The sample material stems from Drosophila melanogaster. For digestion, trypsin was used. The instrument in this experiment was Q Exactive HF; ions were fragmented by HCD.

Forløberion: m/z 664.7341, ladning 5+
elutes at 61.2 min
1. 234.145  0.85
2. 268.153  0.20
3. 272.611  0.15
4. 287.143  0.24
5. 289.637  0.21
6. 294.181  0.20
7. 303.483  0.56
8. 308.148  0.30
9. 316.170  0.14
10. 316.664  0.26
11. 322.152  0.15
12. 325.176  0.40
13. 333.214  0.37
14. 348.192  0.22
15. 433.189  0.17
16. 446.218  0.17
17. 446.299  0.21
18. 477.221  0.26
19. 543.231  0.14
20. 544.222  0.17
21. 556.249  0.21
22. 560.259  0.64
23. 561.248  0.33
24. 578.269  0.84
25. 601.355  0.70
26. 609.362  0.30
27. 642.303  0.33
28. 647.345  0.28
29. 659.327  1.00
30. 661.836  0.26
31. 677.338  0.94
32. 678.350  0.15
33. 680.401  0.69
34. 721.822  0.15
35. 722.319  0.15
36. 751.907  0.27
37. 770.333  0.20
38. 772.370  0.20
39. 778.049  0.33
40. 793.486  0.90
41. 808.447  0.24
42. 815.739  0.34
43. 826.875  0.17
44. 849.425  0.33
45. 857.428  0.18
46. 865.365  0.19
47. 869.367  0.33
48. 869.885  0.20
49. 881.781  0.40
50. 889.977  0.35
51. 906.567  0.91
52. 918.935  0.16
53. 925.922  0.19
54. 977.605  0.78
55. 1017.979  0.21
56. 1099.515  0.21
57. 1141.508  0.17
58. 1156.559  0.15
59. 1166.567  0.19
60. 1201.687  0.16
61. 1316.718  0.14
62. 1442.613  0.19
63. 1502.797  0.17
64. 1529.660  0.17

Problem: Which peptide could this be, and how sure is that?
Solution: NPQHTVPTLEDDGHYIWDSHAIIAYLVSK, high, 99%

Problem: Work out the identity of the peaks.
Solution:
ion	m/z
y2 +SK	234.145
y3 +V	333.214
y4 +L	446.299
y5 +Y	609.362
y6 +A	680.401
y7 +I	793.486
y8 +I	906.567
y9 +A	977.605
y11 +SH	1201.687
y11++	601.355
y12 +D	1316.718
y13 +W	1502.797
y13++	751.907
y14++ +I	808.447
y15++ +Y	889.977
y20++	1166.567
y20+++	778.049
y21+++ +L	815.739
y22+++ +T	849.425
y23+++ +P	881.781
b4	477.221
b5 +T	578.269
b5++	289.637
b6 +V	677.338
b3-H2O	322.152
b5-H2O	560.259
b5-NH3	561.248
b6-H2O	659.327
b8-H2O	857.428
int(IAY)	348.192